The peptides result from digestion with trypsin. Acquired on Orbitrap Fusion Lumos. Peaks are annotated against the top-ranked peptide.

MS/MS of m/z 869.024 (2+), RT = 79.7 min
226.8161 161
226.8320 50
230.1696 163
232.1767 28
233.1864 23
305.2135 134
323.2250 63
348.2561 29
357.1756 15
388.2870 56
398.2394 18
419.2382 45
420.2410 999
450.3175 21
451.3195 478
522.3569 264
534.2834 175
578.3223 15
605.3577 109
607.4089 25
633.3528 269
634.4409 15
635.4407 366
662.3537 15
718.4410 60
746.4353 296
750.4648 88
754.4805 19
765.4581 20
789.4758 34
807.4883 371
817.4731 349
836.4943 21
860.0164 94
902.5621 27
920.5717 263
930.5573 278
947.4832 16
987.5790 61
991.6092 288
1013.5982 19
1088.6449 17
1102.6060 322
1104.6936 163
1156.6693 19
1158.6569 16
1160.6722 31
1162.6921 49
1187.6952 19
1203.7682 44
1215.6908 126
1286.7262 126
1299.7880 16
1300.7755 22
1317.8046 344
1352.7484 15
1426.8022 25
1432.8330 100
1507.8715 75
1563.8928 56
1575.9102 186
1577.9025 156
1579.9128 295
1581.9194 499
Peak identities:
- 451.3195: y1 +K(+304.21)
- 522.3569: y2 +A
- 635.4407: y3 +L
- 750.4648: y4 +D
- 807.4883: y5 +G
- 920.5717: y6 +L
- 991.6092: y7 +A
- 1104.6936: y8 +L
- 1203.7682: y9 +V
- 1317.8046: y10 +N
- 420.2410: b1 +(+304.21)-N(+0.98)
- 534.2834: b2 +N
- 633.3528: b3 +V
- 746.4353: b4 +L
- 817.4731: b5 +A
- 930.5573: b6 +L
- 987.5790: b7 +G
- 1102.6060: b8 +D
- 1215.6908: b9 +L
- 1286.7262: b10 +A
- 789.4758: y5-H2O
- 902.5621: y6-H2O
- 1299.7880: y10-H2O
- 1300.7755: y10-NH3
- 605.3577: a3
- 718.4410: a4
- 1187.6952: a9
- 860.0164: p-H2O 2+
- 357.1756: int ALGD
- 398.2394: int NVLA
- 305.2135: intact tag
Interpretation: (+304.21)-N(+0.98)NVLALGDLAK(+304.21) (high)
Modified residues: a TMTpro tag on the N-terminus, deamidation on N1 and a TMTpro tag on K11; Formula: C65[13C]14H135N15[15N]4O23; Monoisotopic mass: 1736.0329 Da; Intensity explained: 73%; Backbone bonds with an ion: 10 of 10; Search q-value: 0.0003